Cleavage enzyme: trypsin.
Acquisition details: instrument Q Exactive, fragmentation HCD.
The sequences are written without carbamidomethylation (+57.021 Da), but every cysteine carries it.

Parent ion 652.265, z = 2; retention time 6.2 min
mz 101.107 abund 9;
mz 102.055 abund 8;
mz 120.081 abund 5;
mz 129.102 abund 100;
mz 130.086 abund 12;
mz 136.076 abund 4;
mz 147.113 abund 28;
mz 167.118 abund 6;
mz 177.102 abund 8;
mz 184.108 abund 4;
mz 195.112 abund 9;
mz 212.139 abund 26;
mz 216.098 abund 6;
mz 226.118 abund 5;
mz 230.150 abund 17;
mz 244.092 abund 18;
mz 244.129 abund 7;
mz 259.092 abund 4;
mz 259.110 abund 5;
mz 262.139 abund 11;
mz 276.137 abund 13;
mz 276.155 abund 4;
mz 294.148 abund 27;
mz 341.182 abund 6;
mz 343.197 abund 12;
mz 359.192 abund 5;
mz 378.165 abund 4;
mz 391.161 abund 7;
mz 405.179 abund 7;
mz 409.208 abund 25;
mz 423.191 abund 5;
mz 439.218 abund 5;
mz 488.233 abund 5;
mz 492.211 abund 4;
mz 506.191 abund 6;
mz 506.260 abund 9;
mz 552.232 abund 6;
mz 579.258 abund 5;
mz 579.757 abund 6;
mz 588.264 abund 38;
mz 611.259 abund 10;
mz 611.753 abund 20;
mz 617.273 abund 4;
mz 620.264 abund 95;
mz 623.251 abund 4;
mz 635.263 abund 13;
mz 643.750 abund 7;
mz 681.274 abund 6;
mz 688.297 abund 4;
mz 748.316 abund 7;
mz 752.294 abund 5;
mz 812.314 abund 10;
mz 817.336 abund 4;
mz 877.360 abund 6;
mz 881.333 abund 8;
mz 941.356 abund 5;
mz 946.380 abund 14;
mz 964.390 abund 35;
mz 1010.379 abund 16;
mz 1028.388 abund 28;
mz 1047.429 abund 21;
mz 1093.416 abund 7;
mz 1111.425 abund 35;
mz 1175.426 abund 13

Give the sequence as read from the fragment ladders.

The precursor, m/z 652.265 with charge state 2+, has neutral mass 1302.515 Da.

y series read C-terminus first; origin at water plus a proton (19.018):
y1 147.113: +128.095 = K
y2 294.148: +147.035 = M(+15.99)
y3 423.191: +129.043 = E
y4 552.232: +129.041 = E
y5 681.274: +129.042 = E
y6 812.314: +131.040 = M
y7 941.356: +129.042 = E
y8 1028.388: +87.032 = S
y9 1175.426: +147.038 = M(+15.99)
From the final y ion to the whole peptide (MH+): 128.10 = K

From the N-terminus, the b series, with one proton (1.007) as its origin:
b2 276.137: +275.130 = possibly F + Q, or K + M(+15.99) (order not shown)
b4 492.211: +216.074 = possibly D + T, or E + S (order not shown)
b5 623.251: +131.040 = M
b6 752.294: +129.043 = E
b7 881.333: +129.039 = E
b8 1010.379: +129.046 = E
From: last b ion; to: whole peptide (MH+ - H2O); difference: 275.13 = possibly F + Q, or K + M(+15.99) (order not shown)

The spectrum matches KM[Oxidation]SEMEEEM[Oxidation]K, whose calculated mass is 1302.514 Da.

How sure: 99%
Ions assigned: 101.107 = a1, 102.055 = immonium E, 129.102 = y1-H2O, 130.086 = y1-NH3, 147.113 = y1, 212.139 = b2-CH4SO, 230.150 = y2-CH4SO, 259.110 = b2-NH3, 276.137 = b2, 294.148 = y2, 359.192 = y3-CH4SO, 405.179 = y3-H2O, 423.191 = y3, 488.233 = y4-CH4SO, 492.211 = b4, 506.191 = y8-NH3++, 552.232 = y4, 617.273 = y5-CH4SO, 620.264 = p-CH4SO++, 623.251 = b5, 643.750 = p-NH3++, 681.274 = y5, 688.297 = b6-CH4SO, 748.316 = y6-CH4SO, 752.294 = b6, 812.314 = y6, 817.336 = b7-CH4SO, 877.360 = y7-CH4SO, 881.333 = b7, 941.356 = y7, 946.380 = b8-CH4SO, 964.390 = y8-CH4SO, 1010.379 = b8, 1028.388 = y8, 1093.416 = b9-CH4SO, 1111.425 = y9-CH4SO, 1175.426 = y9